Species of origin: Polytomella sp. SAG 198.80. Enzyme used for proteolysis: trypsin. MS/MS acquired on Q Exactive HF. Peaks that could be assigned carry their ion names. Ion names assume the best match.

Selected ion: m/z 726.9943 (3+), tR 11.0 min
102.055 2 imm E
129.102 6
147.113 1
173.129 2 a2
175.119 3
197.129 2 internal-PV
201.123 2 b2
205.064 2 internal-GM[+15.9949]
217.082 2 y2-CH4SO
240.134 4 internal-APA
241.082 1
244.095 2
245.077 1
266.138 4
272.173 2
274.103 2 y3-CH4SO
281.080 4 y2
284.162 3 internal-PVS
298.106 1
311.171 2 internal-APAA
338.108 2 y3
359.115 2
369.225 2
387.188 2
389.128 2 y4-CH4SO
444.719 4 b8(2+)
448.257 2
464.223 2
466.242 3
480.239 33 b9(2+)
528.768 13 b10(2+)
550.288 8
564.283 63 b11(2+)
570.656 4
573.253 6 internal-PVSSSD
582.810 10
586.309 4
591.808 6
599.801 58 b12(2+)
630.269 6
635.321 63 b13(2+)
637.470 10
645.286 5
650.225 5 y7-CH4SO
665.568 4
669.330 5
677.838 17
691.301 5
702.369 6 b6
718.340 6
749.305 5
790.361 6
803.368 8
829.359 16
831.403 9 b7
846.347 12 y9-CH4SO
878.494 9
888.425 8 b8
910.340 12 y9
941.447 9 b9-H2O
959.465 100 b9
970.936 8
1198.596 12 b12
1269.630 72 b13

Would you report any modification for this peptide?
Yes (oxidation on M21).

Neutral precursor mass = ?
2177.961 Da [(m/z − 1.00728) × 3].

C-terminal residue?
Aspartate, symbol D.

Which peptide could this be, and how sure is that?
TVVHQHEGAPAAAPVSSSDGM[+15.9949]D
Match probability: 99%

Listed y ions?
y2, y3 and y9.

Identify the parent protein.
CHCH domain-containing protein (PPAR00522_LOCUS16366, A0A7S0YJP9, Polytomella parva), residues 114 to 135.